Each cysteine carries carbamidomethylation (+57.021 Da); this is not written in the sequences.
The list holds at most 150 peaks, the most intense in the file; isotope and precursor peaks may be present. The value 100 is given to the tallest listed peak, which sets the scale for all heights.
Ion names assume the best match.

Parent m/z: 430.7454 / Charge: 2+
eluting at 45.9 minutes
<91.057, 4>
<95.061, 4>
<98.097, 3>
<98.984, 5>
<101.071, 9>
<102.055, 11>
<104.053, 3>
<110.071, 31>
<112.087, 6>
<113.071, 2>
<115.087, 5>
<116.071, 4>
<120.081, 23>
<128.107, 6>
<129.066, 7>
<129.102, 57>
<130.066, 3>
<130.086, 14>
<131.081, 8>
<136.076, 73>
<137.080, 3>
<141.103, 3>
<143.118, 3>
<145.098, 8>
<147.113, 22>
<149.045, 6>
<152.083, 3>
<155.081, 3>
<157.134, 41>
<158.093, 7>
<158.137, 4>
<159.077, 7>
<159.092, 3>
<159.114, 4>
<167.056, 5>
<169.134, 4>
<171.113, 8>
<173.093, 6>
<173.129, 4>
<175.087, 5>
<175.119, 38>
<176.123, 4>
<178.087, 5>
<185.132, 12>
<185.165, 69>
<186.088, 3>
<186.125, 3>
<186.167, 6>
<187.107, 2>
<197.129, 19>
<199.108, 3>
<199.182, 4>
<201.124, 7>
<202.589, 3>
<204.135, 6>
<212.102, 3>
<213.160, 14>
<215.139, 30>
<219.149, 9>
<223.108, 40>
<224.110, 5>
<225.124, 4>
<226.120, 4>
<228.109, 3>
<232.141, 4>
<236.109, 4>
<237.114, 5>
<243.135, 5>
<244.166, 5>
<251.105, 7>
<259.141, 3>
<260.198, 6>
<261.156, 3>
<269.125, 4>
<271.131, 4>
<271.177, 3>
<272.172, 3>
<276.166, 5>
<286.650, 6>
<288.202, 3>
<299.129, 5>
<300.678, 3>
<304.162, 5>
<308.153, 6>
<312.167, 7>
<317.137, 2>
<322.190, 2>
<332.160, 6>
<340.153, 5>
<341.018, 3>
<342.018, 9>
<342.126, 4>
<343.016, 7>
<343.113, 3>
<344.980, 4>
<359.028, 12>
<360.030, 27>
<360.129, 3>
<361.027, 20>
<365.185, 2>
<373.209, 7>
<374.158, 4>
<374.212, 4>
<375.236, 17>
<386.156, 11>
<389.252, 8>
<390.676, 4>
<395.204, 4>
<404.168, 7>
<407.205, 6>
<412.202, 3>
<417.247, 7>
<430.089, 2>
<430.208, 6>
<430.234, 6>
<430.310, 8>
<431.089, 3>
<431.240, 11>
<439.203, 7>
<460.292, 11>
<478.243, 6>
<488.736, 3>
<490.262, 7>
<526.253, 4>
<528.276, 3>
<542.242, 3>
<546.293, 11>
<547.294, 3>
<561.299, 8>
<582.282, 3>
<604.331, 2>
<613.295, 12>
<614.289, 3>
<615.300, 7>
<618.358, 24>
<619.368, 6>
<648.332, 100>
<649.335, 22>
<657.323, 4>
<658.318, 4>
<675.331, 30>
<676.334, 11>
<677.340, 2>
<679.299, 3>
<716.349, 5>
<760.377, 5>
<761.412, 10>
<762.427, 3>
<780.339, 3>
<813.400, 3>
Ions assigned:
175.119,y(1) +R
288.202,y(2) +I
375.236,y(3) +S
490.262,y(4) +D
561.299,y(5) +A
648.332,y(6) +S
761.412,y(7) +I
213.160,b(2) +VI
158.093,y(1)-NH3
271.177,y(2)-NH3
185.165,a(2)
112.087,Imm-R-NH3
176.123,y(1) iso1
186.167,a(2) iso1
649.335,y(6) iso1
Possible sequences: {"VISADSIR": "99%"}
PTMs: none | Formula: C36H65N11O13 | Calculated monoisotopic mass: 859.4763 Da | Precursor mass error: -0.1 ppm | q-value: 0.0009 | Neutral mass: 859.476 Da | Residues the ladder does not order: none

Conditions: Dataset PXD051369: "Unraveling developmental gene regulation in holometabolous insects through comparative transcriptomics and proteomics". Sample source (organism): Bombyx mori. Experimental condition: material: whole animal; time: egg, freshly laid (white); stage: egg. Enzymatic digestion was performed using trypsin. How were the spectra acquired? On Orbitrap Exploris 480, using HCD.